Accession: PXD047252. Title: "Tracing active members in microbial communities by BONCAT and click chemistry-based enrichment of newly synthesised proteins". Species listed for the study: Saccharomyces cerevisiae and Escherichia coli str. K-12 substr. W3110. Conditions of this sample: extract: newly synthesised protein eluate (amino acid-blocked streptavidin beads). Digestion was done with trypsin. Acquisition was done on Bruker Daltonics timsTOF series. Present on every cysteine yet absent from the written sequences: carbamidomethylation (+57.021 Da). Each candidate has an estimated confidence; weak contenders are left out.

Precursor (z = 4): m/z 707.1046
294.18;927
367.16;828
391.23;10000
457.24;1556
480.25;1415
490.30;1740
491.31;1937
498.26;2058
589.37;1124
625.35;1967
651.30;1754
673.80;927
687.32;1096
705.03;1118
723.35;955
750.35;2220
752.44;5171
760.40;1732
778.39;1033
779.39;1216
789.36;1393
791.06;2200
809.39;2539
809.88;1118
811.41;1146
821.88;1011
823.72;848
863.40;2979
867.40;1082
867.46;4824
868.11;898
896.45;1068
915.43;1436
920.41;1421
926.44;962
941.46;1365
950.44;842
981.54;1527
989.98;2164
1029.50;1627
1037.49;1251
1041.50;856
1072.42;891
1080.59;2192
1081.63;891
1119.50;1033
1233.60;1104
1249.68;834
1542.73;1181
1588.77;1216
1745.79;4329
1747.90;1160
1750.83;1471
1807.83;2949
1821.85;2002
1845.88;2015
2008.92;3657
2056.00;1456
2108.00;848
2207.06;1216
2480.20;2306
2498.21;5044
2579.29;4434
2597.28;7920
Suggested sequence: EVVEQEYRDQGKDPATLDYVVPFK
Estimated confidence: strong, 90%
Elemental formula: C127H193N31O42; Calculated monoisotopic mass: 2824.3919 Da; Share of listed intensity explained: 44%; Backbone bonds with an ion: 11 of 23; Protein: Glucose-6-phosphate isomerase (pgi, P0A6T2); Residues: 438-461; Taxon: Escherichia coli; Residues whose order the peaks leave open: E1-V2, Q5-D13, P14-T16, F23-K24
Labelled peaks: 294.18 = y2 | 391.23 = y3 | 457.24 = b4 | 490.30 = y4 | 498.26 = int PATLD | 589.37 = y5 | 625.35 = y11++ | 752.44 = y6 | 867.46 = y7 | 1037.49 = b18++ | 1249.68 = y11 | 1845.88 = b16 | 2056.00 = b18-H2O | 2480.20 = y21-H2O | 2498.21 = y21 | 2579.29 = y22-H2O | 2597.28 = y22